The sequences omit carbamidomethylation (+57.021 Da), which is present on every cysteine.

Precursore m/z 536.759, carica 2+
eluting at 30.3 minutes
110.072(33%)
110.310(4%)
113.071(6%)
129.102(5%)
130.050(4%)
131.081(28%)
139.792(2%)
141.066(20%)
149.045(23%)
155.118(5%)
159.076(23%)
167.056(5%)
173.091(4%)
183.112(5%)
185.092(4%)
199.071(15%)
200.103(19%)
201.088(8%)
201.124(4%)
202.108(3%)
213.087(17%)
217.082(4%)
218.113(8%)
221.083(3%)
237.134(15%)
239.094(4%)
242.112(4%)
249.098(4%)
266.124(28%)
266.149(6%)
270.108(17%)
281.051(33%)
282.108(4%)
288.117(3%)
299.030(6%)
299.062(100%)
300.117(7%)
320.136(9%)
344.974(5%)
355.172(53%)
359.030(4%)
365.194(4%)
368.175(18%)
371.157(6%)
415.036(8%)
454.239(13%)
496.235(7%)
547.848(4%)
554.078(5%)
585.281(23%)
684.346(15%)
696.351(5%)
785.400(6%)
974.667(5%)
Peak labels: y2 +QA at 218.113, y3 +H at 355.172, y4 +V at 454.239, y5 +M at 585.281, y6 +V at 684.346, y7 +T at 785.400, b2 +AS at 159.076, b3 +E at 288.117, y2-H2O at 200.103, y2-NH3 at 201.088, b2-H2O at 141.066, b3-H2O at 270.108, b4-H2O at 371.157, a2 at 131.081, int. VHQ at 365.194, int. MVH at 368.175, int. MVHQ at 496.235, imm(H) at 110.072
Peptide matches:
1. ASETVMVHQA - secure
Mods: none | Elemental formula: C44H73N13O16S | Intensity explained: 45% | Taxon: Homo sapiens | Observed mass: 1071.503 Da

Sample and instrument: Organism of origin: Homo sapiens. MS/MS fragmentation: HCD.